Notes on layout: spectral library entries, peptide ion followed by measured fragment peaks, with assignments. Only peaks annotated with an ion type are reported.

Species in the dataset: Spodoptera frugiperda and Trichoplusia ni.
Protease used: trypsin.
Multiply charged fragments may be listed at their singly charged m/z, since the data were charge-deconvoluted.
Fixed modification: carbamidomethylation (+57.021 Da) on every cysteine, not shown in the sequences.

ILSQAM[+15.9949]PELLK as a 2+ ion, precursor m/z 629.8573
129.102;2.4 = y1-H2O
130.086;2.6 = y1-NH3
147.113;6.6 = y1
199.181;61.9 = a2
201.124;4.0 = internal LS
216.098;11.5 = internal SQ
219.080;2.7 = internal AM[+15.9949]
227.103;1.3 = internal PE
227.176;31.7 = b2
260.197;6.1 = y2
269.126;1.0 = internal SQA-H2O
287.134;6.6 = internal SQA
314.208;3.5 = b3
340.188;7.9 = internal PEL
373.283;5.6 = y3
400.219;2.7 = internal LSQA
434.170;7.1 = internal SQAM[+15.9949]
445.178;1.0 = internal AM[+15.9949]PE
453.271;4.4 = internal PELL
473.259;1.1 = y8^2
487.226;1.0 = internal M[+15.9949]PEL
502.321;1.1 = y4
513.308;1.8 = b5
599.377;51.4 = y5
682.414;6.9 = y6-CH4SO
746.414;14.5 = y6
753.450;16.0 = y7-CH4SO
817.450;44.2 = y7
822.432;3.0 = b8-CH4SO
868.421;2.8 = b8-H2O
881.511;5.4 = y8-CH4SO
886.436;4.7 = b8
927.500;8.0 = y8-H2O
928.475;6.4 = y8-NH3
945.505;11.4 = y8
968.542;60.2 = y9-CH4SO
1014.526;6.7 = y9-H2O
1032.540;100.0 = y9
1081.634;6.0 = y10-CH4SO
1145.629;14.7 = y10
Confidence: near certain, 99%